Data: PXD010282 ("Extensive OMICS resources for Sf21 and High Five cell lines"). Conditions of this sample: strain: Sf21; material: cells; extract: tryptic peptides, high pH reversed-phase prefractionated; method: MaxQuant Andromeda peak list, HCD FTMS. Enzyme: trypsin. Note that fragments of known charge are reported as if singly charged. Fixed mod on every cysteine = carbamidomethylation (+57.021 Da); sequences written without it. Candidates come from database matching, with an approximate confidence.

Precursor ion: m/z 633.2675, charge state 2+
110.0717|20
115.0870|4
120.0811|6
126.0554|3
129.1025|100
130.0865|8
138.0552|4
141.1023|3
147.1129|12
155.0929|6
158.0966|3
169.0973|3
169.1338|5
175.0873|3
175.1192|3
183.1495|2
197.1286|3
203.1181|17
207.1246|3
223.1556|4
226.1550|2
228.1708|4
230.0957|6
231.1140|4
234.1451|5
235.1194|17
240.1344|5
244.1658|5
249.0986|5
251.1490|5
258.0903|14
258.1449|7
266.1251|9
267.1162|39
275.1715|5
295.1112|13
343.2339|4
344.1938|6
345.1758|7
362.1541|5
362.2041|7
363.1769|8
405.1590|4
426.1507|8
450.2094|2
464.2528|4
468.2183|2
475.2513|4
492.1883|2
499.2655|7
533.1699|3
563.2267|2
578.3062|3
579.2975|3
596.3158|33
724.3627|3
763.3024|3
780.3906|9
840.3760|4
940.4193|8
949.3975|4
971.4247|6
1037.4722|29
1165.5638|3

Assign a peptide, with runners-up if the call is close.
M[Oxidation]FMEDPHQSK [0.99]

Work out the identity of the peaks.
- 129.1025: y1-H2O
- 267.1162: a2
- 596.3158: y5
- 110.0717: imm(H)
- 295.1112: b2
- 147.1129: y1
- 426.1507: b3
- 363.1769: PHQ internal
- 130.0865: y1-NH3
- 345.1758: y3-NH3
- 499.2655: y4
- 362.2041: y3
- 971.4247: y8
- 120.0811: imm(F)
- 344.1938: y3-H2O
- 234.1451: y2
- 362.1541: b3-CH4SO
- 231.1140: b2-CH4SO
- 578.3062: y5-H2O
- 450.2094: PHQS internal

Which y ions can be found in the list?
y1, y2, y3, y4, y5 and y8.

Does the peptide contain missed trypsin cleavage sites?
No missed sites.

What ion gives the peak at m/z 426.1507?
The peak at m/z 426.1507 comes from b3, that is, the first 3 residues (MFM), charge 1+.

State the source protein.
Aspartate aminotransferase (LOC118263189, A0A9R0EFN9, Spodoptera frugiperda), residues 22 to 31; number of other genes with the same peptide: 1.